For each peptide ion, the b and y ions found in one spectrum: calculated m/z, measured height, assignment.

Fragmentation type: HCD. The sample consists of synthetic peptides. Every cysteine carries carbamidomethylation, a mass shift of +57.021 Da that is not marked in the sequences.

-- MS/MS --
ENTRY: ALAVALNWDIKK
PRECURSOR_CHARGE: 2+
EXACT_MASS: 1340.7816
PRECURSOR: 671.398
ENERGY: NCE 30
m/e  Height  Annotation
147.113  12.0  y1
185.128  59.0  b2
256.166  86.0  b3
275.208  12.0  y2
355.234  20.0  b4
388.292  10.0  y3
426.271  14.0  b5
458.766  4.0  y7(2+)
494.285  11.0  y8(2+)
503.319  9.0  y4
539.355  2.0  b6
543.819  23.0  y9(2+)
579.338  39.0  y10(2+)
635.880  7.0  y11(2+)
689.398  12.0  y5
803.441  38.0  y6
916.525  50.0  y7
954.504  1.0  b9
987.562  100.0  y8
1086.631  34.0  y9
1157.668  42.0  y10

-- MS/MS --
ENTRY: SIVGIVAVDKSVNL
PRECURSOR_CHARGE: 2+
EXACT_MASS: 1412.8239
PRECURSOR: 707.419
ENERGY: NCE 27
m/e  Height  Annotation
132.102  6.0  y1
201.123  69.0  b2
246.145  50.0  y2
300.192  23.0  b3
345.213  2.0  y3
357.213  76.0  b4
432.245  1.0  y4
470.297  39.0  b5
472.774  2.0  y9(2+)
535.316  2.0  b11(2+)
560.340  11.0  y5
569.366  17.0  b6
584.850  1.0  b12(2+)
607.361  9.0  y12(2+)
640.403  12.0  b7
641.872  2.0  b13(2+)
675.367  40.0  y6
739.471  4.0  b8
774.436  46.0  y7
845.473  85.0  y8
854.498  2.0  b9
944.541  100.0  y9
982.593  3.0  b10
1057.625  11.0  y10
1069.625  13.0  b11
1114.647  41.0  y11
1168.694  20.0  b12
1213.715  13.0  y12
1282.737  5.0  b13

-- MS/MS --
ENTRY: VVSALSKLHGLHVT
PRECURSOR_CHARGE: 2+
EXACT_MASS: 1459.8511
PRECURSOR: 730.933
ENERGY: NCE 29
m/e  Height  Annotation
110.071  39.1  H immonium
120.066  26.1  y1
199.144  94.2  b2
219.134  97.1  y2
286.176  47.8  b3
356.193  50.7  y3
357.213  100.0  b4
470.297  46.4  b5
526.298  33.3  y5
621.870  87.0  b12(2+)
631.864  73.9  y12(2+)
663.357  43.5  y6
671.404  97.1  b13(2+)
681.399  20.3  y13(2+)
776.441  20.3  y7
798.508  18.8  b8
904.536  24.6  y8
991.568  58.0  y9
992.589  30.4  b10
1104.652  20.3  y10
1105.673  40.6  b11
1175.690  18.8  y11
1262.722  55.1  y12

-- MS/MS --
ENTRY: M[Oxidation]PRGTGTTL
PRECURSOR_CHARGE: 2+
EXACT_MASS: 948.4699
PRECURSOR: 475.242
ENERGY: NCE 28
m/e  Height  Annotation
132.102  51.0  y1
233.150  68.0  y2
308.647  3.0  b6(2+)
334.197  1.0  y3
359.171  9.0  b7(2+)
401.197  22.0  b3
409.695  7.0  b8(2+)
458.218  2.0  b4
559.266  9.0  b5
616.287  27.0  b6
705.389  1.0  y7
717.335  100.0  b7
802.442  5.0  y8
818.383  77.0  b8

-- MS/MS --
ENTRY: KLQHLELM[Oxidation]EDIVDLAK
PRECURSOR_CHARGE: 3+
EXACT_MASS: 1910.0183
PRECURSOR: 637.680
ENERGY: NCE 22
m/e  Height  Annotation
147.113  11.1  y1
218.150  6.9  y2
331.234  25.0  y3
370.245  8.3  b3
375.219  29.2  b6(2+)
431.761  38.9  b7(2+)
446.261  18.1  y4
505.279  100.0  b8(2+)
507.304  19.4  b4
525.263  31.9  y9(2+)
545.329  40.3  y5
569.800  43.1  b9(2+)
581.805  41.7  y10(2+)
620.388  25.0  b5
627.313  44.4  b10(2+)
646.326  8.3  y11(2+)
658.413  31.9  y6
683.855  30.6  b11(2+)
702.868  23.6  y12(2+)
733.390  8.3  b12(2+)
749.430  25.0  b6
771.398  33.3  y13(2+)
773.440  45.8  y7
790.903  34.7  b13(2+)
835.427  8.3  y14(2+)
847.445  23.6  b14(2+)
862.515  9.7  b7
882.964  20.8  b15(2+)
891.969  34.7  y15(2+)
902.483  58.3  y8
1049.518  12.5  y9
1162.602  9.7  y10

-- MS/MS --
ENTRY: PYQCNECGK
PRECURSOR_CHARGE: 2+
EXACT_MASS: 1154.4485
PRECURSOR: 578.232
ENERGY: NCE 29
m/e  Height  Annotation
147.113  18.0  y1
204.134  24.0  y2
261.123  74.0  b2
364.165  45.0  y3
389.182  33.0  b3
493.208  21.0  y4
529.705  21.0  y8(2+)
767.281  89.0  y6
895.340  100.0  y7
1058.403  87.0  y8

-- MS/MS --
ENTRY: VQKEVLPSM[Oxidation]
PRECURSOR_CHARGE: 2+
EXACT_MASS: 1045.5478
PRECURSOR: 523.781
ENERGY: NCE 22
m/e  Height  Annotation
166.053  17.0  y1
228.134  16.0  b2
253.085  9.0  y2
350.138  100.0  y3
356.229  1.0  b3
463.222  28.0  y4
474.247  4.0  y8(2+)
485.272  4.0  b4
584.340  23.0  b5
697.424  77.0  b6
794.477  5.0  b7
819.428  28.0  y7
881.509  13.0  b8
947.487  4.0  y8

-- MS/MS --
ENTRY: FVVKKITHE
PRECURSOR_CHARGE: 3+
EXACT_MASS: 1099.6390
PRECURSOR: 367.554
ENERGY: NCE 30
m/e  Height  Annotation
148.060  23.0  y1
247.144  21.0  b2
250.129  1.0  y4(2+)
285.119  63.0  y2
314.177  4.0  y5(2+)
346.213  1.0  b3
378.224  78.0  y6(2+)
386.167  64.0  y3
427.758  85.0  y7(2+)
477.300  69.0  b8(2+)
499.251  47.0  y4
627.346  100.0  y5
755.441  54.0  y6
854.509  7.0  y7

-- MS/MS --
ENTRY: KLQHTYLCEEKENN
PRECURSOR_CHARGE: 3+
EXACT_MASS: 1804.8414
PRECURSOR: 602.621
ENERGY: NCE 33
m/e  Height  Annotation
133.061  100.0  y1
242.186  9.0  b2
247.104  23.9  y2
254.156  14.9  b4(2+)
304.679  58.2  b5(2+)
370.245  19.4  b3
376.146  10.5  y3
386.211  95.6  b6(2+)
442.753  70.2  b7(2+)
461.682  22.4  y7(2+)
504.241  37.3  y4
507.304  52.3  b4
518.224  10.5  y8(2+)
522.768  31.3  b8(2+)
587.290  25.4  b9(2+)
608.352  40.3  b5
633.284  41.8  y5
651.811  23.9  b10(2+)
715.858  9.0  b11(2+)
718.809  9.0  y11(2+)
762.326  46.3  y6
771.415  46.3  b6
780.380  14.9  b12(2+)
782.838  3.0  y12(2+)
837.401  13.4  b13(2+)
839.380  6.0  y13(2+)
884.499  26.9  b7
922.357  59.7  y7
1035.441  20.9  y8
1044.530  4.5  b8
1173.572  4.5  b9
1198.505  4.5  y9
1299.552  3.0  y10
1302.615  3.0  b10

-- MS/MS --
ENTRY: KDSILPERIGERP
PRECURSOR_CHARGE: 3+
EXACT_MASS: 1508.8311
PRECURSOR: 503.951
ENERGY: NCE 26
m/e  Height  Annotation
244.129  5.6  b2
477.262  11.1  y8(2+)
533.804  11.1  y9(2+)
590.346  5.6  y10(2+)
633.862  55.6  y11(2+)
691.375  100.0  y12(2+)

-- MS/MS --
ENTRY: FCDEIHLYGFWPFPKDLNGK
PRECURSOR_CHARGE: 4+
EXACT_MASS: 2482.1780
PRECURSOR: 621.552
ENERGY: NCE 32
m/e  Height  Annotation
147.113  6.0  y1
204.134  9.0  y2
308.106  20.0  b2
318.177  5.0  y3
386.222  31.0  y7(2+)
401.663  15.0  b6(2+)
423.133  6.0  b3
431.261  10.0  y4
458.205  5.0  b7(2+)
459.756  4.0  y8(2+)
508.282  34.0  y9(2+)
546.288  11.0  y5
552.176  6.0  b4
568.247  4.0  b9(2+)
601.322  15.0  y10(2+)
606.982  12.0  y15(3+)
641.782  7.0  b10(2+)
644.677  4.0  y16(3+)
665.260  4.0  b5
674.383  11.0  y6
674.856  2.0  y11(2+)
703.367  13.0  y12(2+)
726.034  31.0  y18(3+)
734.821  6.0  b11(2+)
771.436  100.0  y7
779.377  35.0  y19(3+)
779.698  50.0  b19(3+)
783.348  3.0  b12(2+)
784.898  21.0  y13(2+)
802.319  7.0  b6
841.440  15.0  y14(2+)
909.970  9.0  y15(2+)
918.504  15.0  y8
1015.557  53.0  y9
1135.488  19.0  b9
1201.636  3.0  y10
1282.556  11.0  b10
1468.635  1.0  b11